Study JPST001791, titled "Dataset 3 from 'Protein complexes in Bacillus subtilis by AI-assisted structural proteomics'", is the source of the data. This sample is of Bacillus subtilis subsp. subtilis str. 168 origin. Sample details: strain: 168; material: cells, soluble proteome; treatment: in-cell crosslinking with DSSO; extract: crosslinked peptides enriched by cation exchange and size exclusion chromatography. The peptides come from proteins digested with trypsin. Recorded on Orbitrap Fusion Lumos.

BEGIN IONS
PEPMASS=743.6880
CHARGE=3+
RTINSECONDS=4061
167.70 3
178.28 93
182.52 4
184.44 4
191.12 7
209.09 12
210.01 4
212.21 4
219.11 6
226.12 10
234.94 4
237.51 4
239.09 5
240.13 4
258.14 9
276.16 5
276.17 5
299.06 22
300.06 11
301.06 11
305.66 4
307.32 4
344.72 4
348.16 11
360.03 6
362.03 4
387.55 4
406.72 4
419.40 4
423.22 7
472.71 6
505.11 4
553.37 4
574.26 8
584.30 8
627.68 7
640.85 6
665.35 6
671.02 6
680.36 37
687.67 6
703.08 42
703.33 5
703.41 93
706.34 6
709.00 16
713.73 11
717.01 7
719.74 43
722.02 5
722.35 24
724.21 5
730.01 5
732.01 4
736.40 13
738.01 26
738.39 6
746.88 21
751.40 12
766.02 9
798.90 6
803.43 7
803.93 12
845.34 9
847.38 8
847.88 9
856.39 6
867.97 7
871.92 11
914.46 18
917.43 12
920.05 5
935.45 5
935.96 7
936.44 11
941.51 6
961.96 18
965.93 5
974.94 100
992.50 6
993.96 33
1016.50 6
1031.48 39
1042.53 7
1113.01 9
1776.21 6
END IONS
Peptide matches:
* NKDEM[Oxidation]ERVEQAFAEIFEK (confidence 90%)
Mods: oxidation on M5 | Elemental formula: C96H149N25O34S | Intensity explained: 17% | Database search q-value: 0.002 | Residues the ladder does not order: N1-K2, M5-E9, Q10-A13, E17-K18
Labelled peaks:
993.96 → y16++
738.01 → prec-NH3+++
722.35 → prec-CH4SO+++
961.96 → y16-CH4SO++
871.92 → y14++
936.44 → y15++
226.12 → b2-NH3
847.88 → b14++ 13C
258.14 → y2-H2O
574.26 → b9++
847.38 → b14++
423.22 → y3
665.35 → y5
276.16 → y2